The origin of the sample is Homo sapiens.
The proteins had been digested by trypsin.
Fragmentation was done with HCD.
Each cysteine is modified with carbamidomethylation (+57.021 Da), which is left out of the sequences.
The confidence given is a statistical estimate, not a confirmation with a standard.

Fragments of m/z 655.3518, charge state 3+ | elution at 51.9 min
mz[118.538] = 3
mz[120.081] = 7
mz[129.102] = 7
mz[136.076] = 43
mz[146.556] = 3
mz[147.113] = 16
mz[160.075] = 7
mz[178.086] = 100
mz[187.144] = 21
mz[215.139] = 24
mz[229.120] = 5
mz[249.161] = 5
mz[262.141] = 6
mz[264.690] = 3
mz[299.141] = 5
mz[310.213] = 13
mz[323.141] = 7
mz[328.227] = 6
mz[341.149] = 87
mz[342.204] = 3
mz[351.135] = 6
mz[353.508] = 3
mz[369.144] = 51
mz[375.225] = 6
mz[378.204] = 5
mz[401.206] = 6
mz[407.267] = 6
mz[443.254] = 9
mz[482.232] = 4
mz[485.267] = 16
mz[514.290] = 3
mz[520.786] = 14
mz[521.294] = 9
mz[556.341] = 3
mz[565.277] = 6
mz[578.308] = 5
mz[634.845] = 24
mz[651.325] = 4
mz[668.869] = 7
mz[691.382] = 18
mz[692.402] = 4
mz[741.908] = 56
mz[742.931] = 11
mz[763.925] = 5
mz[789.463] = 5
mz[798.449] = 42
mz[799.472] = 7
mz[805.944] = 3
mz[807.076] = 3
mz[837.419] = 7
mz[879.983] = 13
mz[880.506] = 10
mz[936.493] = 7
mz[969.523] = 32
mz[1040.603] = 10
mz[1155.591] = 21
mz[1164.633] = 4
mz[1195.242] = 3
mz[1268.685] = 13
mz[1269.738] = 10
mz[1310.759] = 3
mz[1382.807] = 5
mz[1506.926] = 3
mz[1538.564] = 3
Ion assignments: y1 = 147.113; y3 = 407.267; y8 = 969.523; y8 2+ = 485.267; y9 2+ = 520.786; y10 = 1155.591; y11 = 1268.685; y11 2+ = 634.845; y12 2+ = 691.382; y13 2+ = 741.908; y14 2+ = 798.449; y15 2+ = 879.983; b2 = 369.144; b3 = 482.232; y1-H2O = 129.102; b2-H2O = 351.135; a1 = 178.086; a2 = 341.149; internal IT-CO = 187.144; internal IT = 215.139; internal ID = 229.120; internal IID = 342.204; internal YIT = 378.204; internal TIID = 443.254; Imm-F = 120.081; Imm-Y = 136.076
Sequence: [Acetyl]-YYITIIDAPGHRDFIK (highly likely, 90%)
Modifications: acetylation on the N-terminus
Share of listed intensity explained: 75%
Bonds covered: 10 of 15
Source protein: Elongation factor 1-alpha 2 (EEF1A2, Q05639)
Protein's organism: Homo sapiens